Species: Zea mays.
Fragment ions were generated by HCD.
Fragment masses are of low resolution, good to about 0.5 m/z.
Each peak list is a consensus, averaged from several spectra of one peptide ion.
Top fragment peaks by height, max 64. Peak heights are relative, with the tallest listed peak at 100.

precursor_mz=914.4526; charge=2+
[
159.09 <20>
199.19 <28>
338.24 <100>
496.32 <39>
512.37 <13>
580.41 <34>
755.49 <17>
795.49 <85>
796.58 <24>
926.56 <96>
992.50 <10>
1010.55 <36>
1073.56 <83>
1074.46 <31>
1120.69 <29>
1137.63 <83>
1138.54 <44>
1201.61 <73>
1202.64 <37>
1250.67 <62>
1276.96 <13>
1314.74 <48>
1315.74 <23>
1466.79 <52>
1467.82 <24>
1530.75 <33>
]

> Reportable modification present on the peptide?
Yes (oxidation on M8).

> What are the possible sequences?
AILSELQM[Oxidation]MNTIEYR - 85%; alternatively AILSELQMM[Oxidation]NTIEYR - 15%

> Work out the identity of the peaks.
338.24	y2
496.32	b5-H2O
580.41	y4
755.49	b7
795.49	y6
796.58	y6 M+1
926.56	y7
1073.56	y8
1074.46	y8 M+1
1201.61	y9
1202.64	y9 M+1
1314.74	y10
1315.74	y10 M+1
1530.75	y12

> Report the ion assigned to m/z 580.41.
Identity of m/z 580.41: y4 - the last 4 residues (IEYR), charge 1+.

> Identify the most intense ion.
It is y2 at m/z 338.24: the last 2 residues (YR), charge 1+.

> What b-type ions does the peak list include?
b7.

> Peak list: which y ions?
y2, y4, y6, y7, y8, y9, y10 and y12.